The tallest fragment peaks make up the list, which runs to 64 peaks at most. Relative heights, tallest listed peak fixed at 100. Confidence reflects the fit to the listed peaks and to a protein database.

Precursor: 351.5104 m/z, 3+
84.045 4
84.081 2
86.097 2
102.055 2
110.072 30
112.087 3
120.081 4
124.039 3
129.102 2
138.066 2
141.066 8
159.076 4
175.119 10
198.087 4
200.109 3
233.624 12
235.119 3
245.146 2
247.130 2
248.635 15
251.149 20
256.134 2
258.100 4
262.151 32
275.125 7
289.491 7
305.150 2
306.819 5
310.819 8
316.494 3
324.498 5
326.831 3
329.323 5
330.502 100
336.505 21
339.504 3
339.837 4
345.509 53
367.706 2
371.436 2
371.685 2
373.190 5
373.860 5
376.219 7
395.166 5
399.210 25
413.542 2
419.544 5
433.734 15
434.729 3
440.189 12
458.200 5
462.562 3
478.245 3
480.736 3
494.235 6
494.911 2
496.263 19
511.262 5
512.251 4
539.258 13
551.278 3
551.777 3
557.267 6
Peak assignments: 84.05 immonium E-H2O; 102.06 immonium E; 110.07 immonium H; 112.09 immonium R-NH3; 159.08 a1; 175.12 y1; 200.11 y3(2+); 235.12 PH internal; 248.64 y4(2+); 251.15 y6(3+); 262.15 y2; 289.49 y7(3+); 345.51 precursor-H2O(3+); 367.71 y6-NH3(2+); 376.22 y6(2+); 399.21 y3; 433.73 y7(2+); 440.19 b3-H2O; 458.20 b3; 496.26 y4; 539.26 b4-H2O; 557.27 b4
Assignment: (+57.02)-EDRVPHSR (prob. 70%); or E(+57.02)DRVPHSR (prob. 20%)
The site of the modification is ambiguous.
Protein: Fibronectin (FN1, P02751); Protein positions: 1494-1501; Organism: Homo sapiens; Precursor neutral mass: 1051.509 Da

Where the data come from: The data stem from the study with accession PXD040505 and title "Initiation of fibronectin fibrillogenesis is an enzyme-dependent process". Derived from Homo sapiens. Digestion enzyme: trypsin. The fragmentation method was HCD.